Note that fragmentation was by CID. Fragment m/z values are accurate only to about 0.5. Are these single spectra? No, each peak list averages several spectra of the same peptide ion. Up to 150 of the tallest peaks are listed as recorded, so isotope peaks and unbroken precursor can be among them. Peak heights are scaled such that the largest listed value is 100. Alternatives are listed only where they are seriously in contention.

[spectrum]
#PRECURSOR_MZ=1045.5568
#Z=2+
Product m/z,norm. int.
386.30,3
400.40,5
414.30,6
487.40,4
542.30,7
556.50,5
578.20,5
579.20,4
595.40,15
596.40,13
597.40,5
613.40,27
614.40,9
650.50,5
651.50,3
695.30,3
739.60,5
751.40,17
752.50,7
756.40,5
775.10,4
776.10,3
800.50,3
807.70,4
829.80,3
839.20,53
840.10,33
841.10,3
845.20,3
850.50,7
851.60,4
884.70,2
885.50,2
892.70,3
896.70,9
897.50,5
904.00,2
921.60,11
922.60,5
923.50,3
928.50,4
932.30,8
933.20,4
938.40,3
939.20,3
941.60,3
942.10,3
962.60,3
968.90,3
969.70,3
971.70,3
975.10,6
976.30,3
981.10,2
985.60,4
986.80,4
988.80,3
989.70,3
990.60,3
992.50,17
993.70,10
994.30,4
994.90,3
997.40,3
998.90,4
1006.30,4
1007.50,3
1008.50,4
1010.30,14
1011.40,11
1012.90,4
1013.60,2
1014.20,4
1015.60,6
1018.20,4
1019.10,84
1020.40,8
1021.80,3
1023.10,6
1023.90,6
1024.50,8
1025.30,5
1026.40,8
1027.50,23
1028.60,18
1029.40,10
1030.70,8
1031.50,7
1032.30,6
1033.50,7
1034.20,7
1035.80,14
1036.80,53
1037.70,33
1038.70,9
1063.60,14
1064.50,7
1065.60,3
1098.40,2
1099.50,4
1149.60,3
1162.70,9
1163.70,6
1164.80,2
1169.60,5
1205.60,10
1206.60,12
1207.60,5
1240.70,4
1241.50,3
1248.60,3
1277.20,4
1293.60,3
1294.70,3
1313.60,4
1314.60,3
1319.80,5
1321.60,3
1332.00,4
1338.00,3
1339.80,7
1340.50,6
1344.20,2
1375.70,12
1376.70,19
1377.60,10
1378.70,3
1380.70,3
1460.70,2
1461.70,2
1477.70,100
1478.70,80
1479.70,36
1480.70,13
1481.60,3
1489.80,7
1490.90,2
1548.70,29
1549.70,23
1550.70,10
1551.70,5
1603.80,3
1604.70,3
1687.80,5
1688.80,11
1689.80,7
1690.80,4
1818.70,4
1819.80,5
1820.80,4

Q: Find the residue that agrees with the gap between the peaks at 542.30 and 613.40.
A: Measured gap 71.10 versus residue mass 71.04: a match to alanine (A).

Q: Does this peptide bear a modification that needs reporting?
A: Modifications to report: none.

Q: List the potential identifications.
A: NLADKAPSMVAAAVTYSKPR
Chance of being right: 99%

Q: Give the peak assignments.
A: 414.30 [b4] | 487.40 [y4] | 542.30 [b5] | 595.40 [b6-H2O] | 613.40 [b6] | 614.40 [b6 M+1] | 751.40 [y6] | 752.50 [y6 M+1] | 839.20 [y16++] | 850.50 [y7] | 851.60 [y7 M+1] | 896.70 [y17++] | 921.60 [y8] | 922.60 [y8 M+1] | 928.50 [b9] | 932.30 [y18++] | 992.50 [y9] | 1027.50 [b10] | 1028.60 [b10 M+1] | 1036.80 [p-H2O++] | 1063.60 [y10] | 1064.50 [y10 M+1] | 1162.70 [y11] | 1163.70 [y11 M+1] | 1169.60 [b12] | 1240.70 [b13] | 1241.50 [b13 M+1] | 1293.60 [y12] | 1294.70 [y12 M+1] | 1321.60 [b14-H2O] | 1339.80 [b14] | 1380.70 [y13] | 1460.70 [y14-NH3] | 1461.70 [y14-NH3 M+1] | 1477.70 [y14] | 1478.70 [y14 M+1] | 1548.70 [y15] | 1549.70 [y15 M+1] | 1603.80 [b16] | 1604.70 [b16 M+1]